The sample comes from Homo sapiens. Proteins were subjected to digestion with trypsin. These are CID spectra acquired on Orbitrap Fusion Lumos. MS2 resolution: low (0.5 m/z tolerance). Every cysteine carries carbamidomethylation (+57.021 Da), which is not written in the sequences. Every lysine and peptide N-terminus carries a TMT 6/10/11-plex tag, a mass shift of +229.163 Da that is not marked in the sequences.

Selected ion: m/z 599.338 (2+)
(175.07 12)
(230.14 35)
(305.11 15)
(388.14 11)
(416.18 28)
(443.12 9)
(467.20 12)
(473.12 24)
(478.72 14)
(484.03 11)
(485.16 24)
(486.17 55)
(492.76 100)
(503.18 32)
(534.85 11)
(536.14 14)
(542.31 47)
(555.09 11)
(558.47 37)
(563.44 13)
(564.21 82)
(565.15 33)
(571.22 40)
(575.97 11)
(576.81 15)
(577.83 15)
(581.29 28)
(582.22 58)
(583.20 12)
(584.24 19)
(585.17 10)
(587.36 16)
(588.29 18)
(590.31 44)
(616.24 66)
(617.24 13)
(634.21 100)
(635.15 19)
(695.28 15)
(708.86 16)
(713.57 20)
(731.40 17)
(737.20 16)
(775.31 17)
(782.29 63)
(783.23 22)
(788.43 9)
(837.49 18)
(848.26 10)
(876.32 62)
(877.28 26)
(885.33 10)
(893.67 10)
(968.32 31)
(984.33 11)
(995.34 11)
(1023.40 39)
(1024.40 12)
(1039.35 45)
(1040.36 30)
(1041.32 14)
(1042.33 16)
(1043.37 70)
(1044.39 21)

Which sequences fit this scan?
WSLPYFR
Confidence: 0.99

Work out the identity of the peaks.
* 175.07 = y1
* 305.11 = y2-NH3
* 388.14 = a1
* 416.18 = b1
* 467.20 = y3-H2O
* 485.16 = y3 or b2-H2O
* 503.18 = b2
* 582.22 = y4
* 583.20 = y4 isotope
* 588.29 = a3
* 590.31 = prec-H2O++
* 616.24 = b3
* 617.24 = b3 isotope
* 695.28 = y5
* 782.29 = y6
* 783.23 = y6 isotope
* 876.32 = b5
* 877.28 = b5 isotope
* 1023.40 = b6
* 1024.40 = b6 isotope

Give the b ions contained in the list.
b1, b2, b3, b5 and b6.